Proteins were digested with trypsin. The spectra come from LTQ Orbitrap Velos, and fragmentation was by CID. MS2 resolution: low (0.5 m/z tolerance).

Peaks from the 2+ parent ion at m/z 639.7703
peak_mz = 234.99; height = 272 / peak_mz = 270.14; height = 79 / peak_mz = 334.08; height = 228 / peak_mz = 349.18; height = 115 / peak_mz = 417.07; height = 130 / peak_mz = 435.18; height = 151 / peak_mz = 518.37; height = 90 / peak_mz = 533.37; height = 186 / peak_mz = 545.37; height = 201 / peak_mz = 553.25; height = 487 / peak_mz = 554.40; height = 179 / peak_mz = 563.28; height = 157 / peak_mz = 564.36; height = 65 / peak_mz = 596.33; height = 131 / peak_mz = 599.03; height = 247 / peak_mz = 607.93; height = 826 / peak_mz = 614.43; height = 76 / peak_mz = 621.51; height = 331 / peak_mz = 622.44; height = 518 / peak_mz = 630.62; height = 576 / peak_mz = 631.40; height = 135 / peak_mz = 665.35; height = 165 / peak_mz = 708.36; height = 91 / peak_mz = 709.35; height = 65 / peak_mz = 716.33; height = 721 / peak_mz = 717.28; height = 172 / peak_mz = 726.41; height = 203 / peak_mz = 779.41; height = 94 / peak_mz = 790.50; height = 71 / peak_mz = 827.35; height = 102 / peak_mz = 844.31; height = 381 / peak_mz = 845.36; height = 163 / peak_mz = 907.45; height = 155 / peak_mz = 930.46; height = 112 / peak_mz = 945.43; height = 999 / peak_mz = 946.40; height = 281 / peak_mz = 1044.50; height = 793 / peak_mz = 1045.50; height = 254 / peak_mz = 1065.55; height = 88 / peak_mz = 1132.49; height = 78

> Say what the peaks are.
y3 +SDK (349.18); y5 +GM[+15.9949] (553.25); y6 +Y (716.33); y7 +Q (844.31); y8 +T (945.43); y9 +V (1044.50); y10^2 +M[+15.9949] (596.33); b2 +SM[+15.9949] (234.99); b3 +V (334.08); b4 +T (435.18); b5 +Q (563.28); b6 +Y (726.41); b8 +GM[+15.9949] (930.46); b10 +SD (1132.49); y7-NH3 (827.35); b4-H2O (417.07); b6-H2O (708.36); parent-H2O^2 (630.62); y5 13C (554.40); b5 13C (564.36); y6 13C (717.28); y7 13C (845.36); y8 13C (946.40); y9 13C (1045.50)

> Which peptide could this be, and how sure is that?
SM[+15.9949]VTQYGM[+15.9949]SDK 99%

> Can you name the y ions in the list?
y3, y5, y6, y7, y8, y9 and y10.

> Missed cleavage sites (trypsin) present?
Missed sites: 0.

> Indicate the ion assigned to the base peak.
Peak m/z 945.43 -> y8: the last 8 residues (TQYGMSDK), charge 1+.